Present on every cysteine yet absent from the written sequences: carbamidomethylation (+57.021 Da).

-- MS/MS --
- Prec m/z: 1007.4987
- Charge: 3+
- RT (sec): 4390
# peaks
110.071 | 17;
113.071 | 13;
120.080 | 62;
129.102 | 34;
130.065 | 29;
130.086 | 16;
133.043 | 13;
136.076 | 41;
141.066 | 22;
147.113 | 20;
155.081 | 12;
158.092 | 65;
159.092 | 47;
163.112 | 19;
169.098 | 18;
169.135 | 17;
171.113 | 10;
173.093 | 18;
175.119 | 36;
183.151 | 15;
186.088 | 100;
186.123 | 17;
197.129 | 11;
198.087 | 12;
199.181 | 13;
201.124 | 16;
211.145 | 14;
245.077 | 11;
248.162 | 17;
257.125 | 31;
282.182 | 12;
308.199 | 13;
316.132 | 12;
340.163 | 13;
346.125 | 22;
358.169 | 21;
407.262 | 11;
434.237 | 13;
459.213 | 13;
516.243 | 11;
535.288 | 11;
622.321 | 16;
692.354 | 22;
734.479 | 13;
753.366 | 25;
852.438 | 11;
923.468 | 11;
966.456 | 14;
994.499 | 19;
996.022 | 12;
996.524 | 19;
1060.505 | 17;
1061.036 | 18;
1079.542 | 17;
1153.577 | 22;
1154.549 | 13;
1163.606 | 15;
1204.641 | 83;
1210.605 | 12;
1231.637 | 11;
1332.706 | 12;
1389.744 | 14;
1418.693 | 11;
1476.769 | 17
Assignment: NAATEDLWESLENASGKPIAAVMSTWTK (confidence 0.99)
Chemical formula: C132H206N34O45S
Monoisotopic mass: 3019.4597 Da
Error: +4.8 ppm
Explained intensity: 61%
Cleavages seen: 17 of 27
Source protein: Aminopeptidase (NPEPPS, G1U2R2)
Taxon: Oryctolagus cuniculus
Neutral mass: 3019.474 Da
Residues whose order the peaks leave open: N1-A2, E5-L7, W8-E9, S10-A14, G16-K17, P18-I19
Fragment matches:
129.102  y1-H2O
130.086  y1-NH3
147.113  y1
155.081  int(AT-H2O)
158.092  a2
159.092  Imm-W
171.113  int(AV)
173.093  int(AT)
183.151  int(PI-CO)
186.088  b2
186.123  int(GK)
201.124  int(SL)
211.145  int(PI)
245.077  int(ED)
248.162  y2
257.125  b3
282.182  int(PIA)
316.132  int(WE)
340.163  b4-H2O
346.125  int(TED)
358.169  b4
434.237  y3
459.213  int(TEDL)
516.243  int(LWES)
535.288  y4
622.321  y5
753.366  y6
852.438  y7
923.468  y8
994.499  y9
996.022  y19++
996.524  y19++ 13C
1153.577  y21++
1204.641  y11
1389.744  y13
1476.769  y14

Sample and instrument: The sample material stems from Oryctolagus cuniculus. The sample: material: brain-derived extracellular vesicles. Digestion of the proteins employed trypsin. Tandem mass spectra were obtained on Orbitrap Exploris 240.